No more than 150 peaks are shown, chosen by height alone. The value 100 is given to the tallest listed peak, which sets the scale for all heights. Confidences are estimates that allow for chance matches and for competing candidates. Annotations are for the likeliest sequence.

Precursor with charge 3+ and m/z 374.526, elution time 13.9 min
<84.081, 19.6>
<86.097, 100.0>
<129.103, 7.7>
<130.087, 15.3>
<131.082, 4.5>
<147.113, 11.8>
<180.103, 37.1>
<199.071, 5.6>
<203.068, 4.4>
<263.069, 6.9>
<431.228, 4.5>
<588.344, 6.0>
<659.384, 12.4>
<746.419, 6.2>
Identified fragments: 147.113 y(1) +K | 588.344 y(5) | 659.384 y(6) +A | 746.419 y(7) +S | 431.228 y(8)(2+) +D | 129.103 y(1)-18 | 130.087 y(1)-17 | 203.068 int DS | 263.069 int M(ox)D | 84.081 Imm-K-17 | 86.097 Imm-L/I
Call: IM(ox)DSAGRVEK (very strong)
Elemental formula: C45H80N14O17S
Calculated monoisotopic mass: 1120.5547 Da
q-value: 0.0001

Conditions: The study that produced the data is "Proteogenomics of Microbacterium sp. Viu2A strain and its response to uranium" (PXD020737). The sample derives from Microbacterium sp. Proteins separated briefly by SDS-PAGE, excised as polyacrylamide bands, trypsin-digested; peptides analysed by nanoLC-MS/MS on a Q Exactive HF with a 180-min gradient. Experimental condition: strain: Viu2A. Digestion of the proteins employed trypsin. Instrument for these spectra: Q Exactive HF.